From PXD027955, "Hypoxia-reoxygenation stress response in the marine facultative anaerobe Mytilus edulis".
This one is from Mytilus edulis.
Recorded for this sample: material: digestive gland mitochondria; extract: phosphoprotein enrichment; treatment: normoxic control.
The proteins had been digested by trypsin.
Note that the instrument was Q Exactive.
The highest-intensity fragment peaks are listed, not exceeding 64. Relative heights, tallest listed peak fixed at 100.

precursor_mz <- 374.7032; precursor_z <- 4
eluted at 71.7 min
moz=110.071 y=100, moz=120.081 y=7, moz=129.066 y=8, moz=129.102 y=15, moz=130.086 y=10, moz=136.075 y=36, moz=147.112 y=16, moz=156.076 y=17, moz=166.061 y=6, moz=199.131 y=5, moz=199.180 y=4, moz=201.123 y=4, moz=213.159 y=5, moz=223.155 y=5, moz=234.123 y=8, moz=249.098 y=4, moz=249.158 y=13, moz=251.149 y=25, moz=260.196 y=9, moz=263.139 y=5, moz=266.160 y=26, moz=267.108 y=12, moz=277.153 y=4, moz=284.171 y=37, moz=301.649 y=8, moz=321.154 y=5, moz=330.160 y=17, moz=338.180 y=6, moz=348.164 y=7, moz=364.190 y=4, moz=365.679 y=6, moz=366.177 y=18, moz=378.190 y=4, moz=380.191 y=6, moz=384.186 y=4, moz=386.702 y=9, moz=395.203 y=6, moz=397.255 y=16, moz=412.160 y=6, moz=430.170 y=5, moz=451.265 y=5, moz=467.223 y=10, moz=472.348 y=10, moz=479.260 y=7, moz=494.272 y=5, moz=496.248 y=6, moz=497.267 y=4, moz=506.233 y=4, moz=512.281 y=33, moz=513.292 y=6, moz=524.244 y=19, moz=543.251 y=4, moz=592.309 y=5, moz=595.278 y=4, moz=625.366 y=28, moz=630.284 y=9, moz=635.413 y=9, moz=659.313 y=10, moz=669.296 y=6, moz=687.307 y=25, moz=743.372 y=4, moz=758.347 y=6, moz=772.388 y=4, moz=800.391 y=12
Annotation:
immonium H: 110.07
b2: 129.07
y1-H2O: 129.10
y1-NH3: 130.09
immonium Y: 136.08
y1: 147.11
y3²⁺: 199.13
internal SL: 201.12
internal LH-CO: 223.16
internal HE-H2O: 249.10
internal YL-CO: 249.16
internal LH: 251.15
y2-H2O: 266.16
internal HE: 267.11
internal YL: 277.15
y2: 284.17
internal SLH: 338.18
internal DIH: 366.18
internal LHE: 380.19
internal GSLH: 395.20
y3: 397.26
internal HEY-H2O: 412.16
internal HEY: 430.17
internal SLHE: 467.22
internal LDIH: 479.26
y4-H2O: 494.27
y4: 512.28
internal LHEY: 543.25
b6: 595.28
y5: 625.37
b7: 758.35
Assignment: AGSLHEYLLDIHK (0.99)
PTMs: none | Chemical formula: C68H106N18O20 | Calculated mass: 1494.7831 Da | Mass error: +0.4 ppm | Bonds covered: 8 of 12 | Source protein: CYP20A (MEDL_27626, A0A8S3RXN7) | Precursor neutral mass: 1494.784 Da | Order not shown by the fragments: A1-G2, S3-E6